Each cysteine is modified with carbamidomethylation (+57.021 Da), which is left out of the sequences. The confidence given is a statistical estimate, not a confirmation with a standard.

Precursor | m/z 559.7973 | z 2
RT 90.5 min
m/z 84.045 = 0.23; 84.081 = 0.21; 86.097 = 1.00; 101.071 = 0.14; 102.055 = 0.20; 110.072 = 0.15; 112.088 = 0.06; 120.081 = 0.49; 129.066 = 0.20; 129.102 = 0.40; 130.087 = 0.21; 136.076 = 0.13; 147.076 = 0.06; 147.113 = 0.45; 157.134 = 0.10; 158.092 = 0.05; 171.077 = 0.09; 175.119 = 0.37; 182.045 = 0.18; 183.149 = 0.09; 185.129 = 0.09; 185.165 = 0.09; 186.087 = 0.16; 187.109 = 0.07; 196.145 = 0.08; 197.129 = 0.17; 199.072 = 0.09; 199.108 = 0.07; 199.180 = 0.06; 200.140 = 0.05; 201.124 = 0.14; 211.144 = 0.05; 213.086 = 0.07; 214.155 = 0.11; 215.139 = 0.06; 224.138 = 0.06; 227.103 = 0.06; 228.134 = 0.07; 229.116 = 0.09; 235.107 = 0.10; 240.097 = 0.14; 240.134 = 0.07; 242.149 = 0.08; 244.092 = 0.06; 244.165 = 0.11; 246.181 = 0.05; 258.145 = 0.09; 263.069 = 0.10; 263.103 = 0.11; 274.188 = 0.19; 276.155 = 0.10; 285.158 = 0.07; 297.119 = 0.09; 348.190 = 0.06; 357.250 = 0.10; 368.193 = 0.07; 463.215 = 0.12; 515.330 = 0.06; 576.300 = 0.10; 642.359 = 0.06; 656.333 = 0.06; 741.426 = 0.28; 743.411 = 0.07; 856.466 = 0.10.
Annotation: 147.11 (y1 +K) | 357.25 (y3 +PI) | 642.36 (y6 +NGN) | 743.41 (y7 +T) | 263.10 (b2 +FD) | 129.10 (y1-H2O) | 130.09 (y1-NH3) | 235.11 (a2) | 348.19 (a3) | 84.08 (imm K-NH3) | 86.10 (imm L/I) | 120.08 (imm F)
Proposed peptide: FDLTNGNPIK
ID confidence: secure, 98%
PTMs: none
Formula: C50H79N13O16
Explained intensity: 37%
Bond coverage: 5 of 9
Taxon: Caenorhabditis elegans
Neutral mass: 1117.580 Da
Order not shown by the fragments: F1-D2, N5-N7, P8-I9

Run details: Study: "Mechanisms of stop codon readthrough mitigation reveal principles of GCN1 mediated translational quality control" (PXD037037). Species in the dataset: Caenorhabditis elegans and Homo sapiens. Digest: trypsin. MS/MS on Q Exactive HF, fragmentation by HCD.